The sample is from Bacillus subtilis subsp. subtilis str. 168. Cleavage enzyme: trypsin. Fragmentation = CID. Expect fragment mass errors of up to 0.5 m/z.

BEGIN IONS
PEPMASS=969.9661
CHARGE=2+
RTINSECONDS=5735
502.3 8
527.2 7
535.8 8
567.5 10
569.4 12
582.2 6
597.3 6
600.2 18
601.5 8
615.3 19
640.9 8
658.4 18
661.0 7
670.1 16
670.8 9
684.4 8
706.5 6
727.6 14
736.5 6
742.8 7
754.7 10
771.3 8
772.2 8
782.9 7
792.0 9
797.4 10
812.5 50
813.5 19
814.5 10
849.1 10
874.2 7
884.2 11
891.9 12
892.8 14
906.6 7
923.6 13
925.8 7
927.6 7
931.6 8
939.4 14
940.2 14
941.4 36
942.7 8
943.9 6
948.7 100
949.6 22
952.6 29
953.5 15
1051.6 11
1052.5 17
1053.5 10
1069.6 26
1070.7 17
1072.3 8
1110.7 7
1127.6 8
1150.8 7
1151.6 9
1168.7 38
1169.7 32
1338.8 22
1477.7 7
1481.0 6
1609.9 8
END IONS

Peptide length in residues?
Residues: 17.

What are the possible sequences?
[Carbamyl]-ISLEDGIVQEPDHGC[Carbamidomethyl]VK
Certainty: 0.85

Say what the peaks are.
600.2: y5
601.5: b5
658.4: b6
661.0: y12-H2O²⁺
670.1: y12²⁺
727.6: y13²⁺
782.9: y14-H2O²⁺
792.0: y14²⁺
812.5: y7
813.5: y7 isotope
891.9: y16²⁺
941.4: y8
1051.6: y9-H2O
1052.5: y9-NH3
1053.5: y9-NH3 isotope
1069.6: y9
1070.7: y9 isotope
1110.7: b10-NH3
1127.6: b10
1150.8: y10-H2O
1151.6: y10-NH3
1168.7: y10
1169.7: y10 isotope
1338.8: y12

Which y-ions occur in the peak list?
y5, y7, y8, y9, y10, y12, y13, y14 and y16.

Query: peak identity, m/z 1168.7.
Peak m/z 1168.7 -> y10: the last 10 residues (VQEPDHGCVK), charge 1+.